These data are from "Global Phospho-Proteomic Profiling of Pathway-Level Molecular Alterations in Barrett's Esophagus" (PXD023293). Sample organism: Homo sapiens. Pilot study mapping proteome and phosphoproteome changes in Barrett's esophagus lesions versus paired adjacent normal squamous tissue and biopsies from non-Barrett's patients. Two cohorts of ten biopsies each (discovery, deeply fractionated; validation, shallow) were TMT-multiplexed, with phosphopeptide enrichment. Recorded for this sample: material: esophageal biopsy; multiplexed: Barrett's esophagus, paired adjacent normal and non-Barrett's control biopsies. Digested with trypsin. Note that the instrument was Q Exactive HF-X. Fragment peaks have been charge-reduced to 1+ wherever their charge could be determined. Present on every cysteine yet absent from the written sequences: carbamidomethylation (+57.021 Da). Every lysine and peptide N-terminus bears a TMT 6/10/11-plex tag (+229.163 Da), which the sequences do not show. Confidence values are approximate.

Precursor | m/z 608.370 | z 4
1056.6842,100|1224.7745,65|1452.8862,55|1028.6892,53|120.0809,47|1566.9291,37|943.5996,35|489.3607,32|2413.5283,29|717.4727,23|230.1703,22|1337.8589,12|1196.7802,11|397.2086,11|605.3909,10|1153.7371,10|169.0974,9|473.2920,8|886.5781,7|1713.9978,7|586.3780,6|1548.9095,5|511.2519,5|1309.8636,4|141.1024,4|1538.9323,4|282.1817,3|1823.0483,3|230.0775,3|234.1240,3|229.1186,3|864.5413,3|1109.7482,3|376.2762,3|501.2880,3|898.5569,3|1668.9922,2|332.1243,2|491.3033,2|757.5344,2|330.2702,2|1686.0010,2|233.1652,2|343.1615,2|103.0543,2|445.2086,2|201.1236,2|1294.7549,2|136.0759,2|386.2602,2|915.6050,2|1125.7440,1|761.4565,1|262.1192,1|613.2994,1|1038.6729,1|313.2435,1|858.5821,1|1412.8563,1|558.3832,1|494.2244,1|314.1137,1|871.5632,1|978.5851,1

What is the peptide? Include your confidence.
GLKEGIPALDNFLDKL (0.99)

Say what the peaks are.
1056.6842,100 b6|1224.7745,65 b8|1452.8862,55 b10|1028.6892,53 a6|120.0809,47 imm(F)|1566.9291,37 b11|943.5996,35 b5|489.3607,32 y2|2413.5283,29 ?|717.4727,23 y4|230.1703,22 whole tag|1337.8589,12 b9|1196.7802,11 a8|397.2086,11 int(EGIP)|605.3909,10 ?|1153.7371,10 b7|169.0974,9 int(PA)|473.2920,8 int(DK)|886.5781,7 b4|1713.9978,7 b12|586.3780,6 y3-18|1548.9095,5 b11-18|511.2519,5 int(PALDN)|1309.8636,4 a9|141.1024,4 int(PA-28)|1538.9323,4 a11|282.1817,3 int(IPA)|1823.0483,3 ?|230.0775,3 int(DN)|234.1240,3 int(NF-28)|229.1186,3 int(LD)|864.5413,3 y5|1109.7482,3 ?|376.2762,3 ?|501.2880,3 ?|898.5569,3 ?|1668.9922,2 ?|332.1243,2 ?|491.3033,2 ?|757.5344,2 b3|330.2702,2 ?|1686.0010,2 a12|233.1652,2 ?|343.1615,2 int(LDN)|103.0543,2 ?|445.2086,2 ?|201.1236,2 int(LD-28)|1294.7549,2 ?|136.0759,2 ?|386.2602,2 ?|915.6050,2 a5|1125.7440,1 a7|761.4565,1 ?|262.1192,1 int(NF)|613.2994,1 ?|1038.6729,1 b6-18|313.2435,1 ?|858.5821,1 a4|1412.8563,1 ?|558.3832,1 ?|494.2244,1 ?|314.1137,1 ?|871.5632,1 ?|978.5851,1 y6

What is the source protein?
Elongation factor 2 (EEF2, P13639), residues 843 to 858.

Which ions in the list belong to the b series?
b3, b4, b5, b6, b7, b8, b9, b10, b11 and b12.

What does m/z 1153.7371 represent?
The peak at m/z 1153.7371 comes from b7, that is, the first 7 residues (GLKEGIP), charge 1+.